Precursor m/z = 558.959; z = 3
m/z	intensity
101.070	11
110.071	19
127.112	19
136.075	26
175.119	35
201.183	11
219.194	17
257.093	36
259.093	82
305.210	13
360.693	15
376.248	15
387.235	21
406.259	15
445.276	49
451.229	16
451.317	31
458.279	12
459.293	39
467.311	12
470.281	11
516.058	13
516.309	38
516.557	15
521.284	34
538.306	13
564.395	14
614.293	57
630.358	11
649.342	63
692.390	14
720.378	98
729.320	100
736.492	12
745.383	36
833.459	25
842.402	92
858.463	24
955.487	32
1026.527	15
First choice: [iTRAQ8plex]-TDQALLDYFER (near certain, 99%)
Modifications: an iTRAQ 8-plex tag on the N-terminus
Formula: C68[13C]7H115N18[15N]O24
Share of listed intensity explained: 53%
Cleavages seen: 9 of 10
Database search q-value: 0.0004
Source protein: CSC1/OSCA1-like N-terminal transmembrane domain-containing protein (PTTT1_LOCUS23289, A0A8J9SW76)
Order taken from the database: F9-E10
Peaks accounted for:
101.070  imm(Q)
136.075  imm(Y)
175.119  y1
305.210  whole tag
406.259  b1
451.229  y3
521.284  b2
614.293  y4
649.342  b3
692.390  a4
720.378  b4
729.320  y5
833.459  b5
842.402  y6
955.487  y7
1026.527  y8

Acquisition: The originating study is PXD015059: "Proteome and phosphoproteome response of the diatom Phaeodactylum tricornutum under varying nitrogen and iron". In terms of species, the sample is from Phaeodactylum tricornutum. Recorded for this sample: material: cells. Proteolysis: trypsin. The instrument used was LTQ Orbitrap Velos.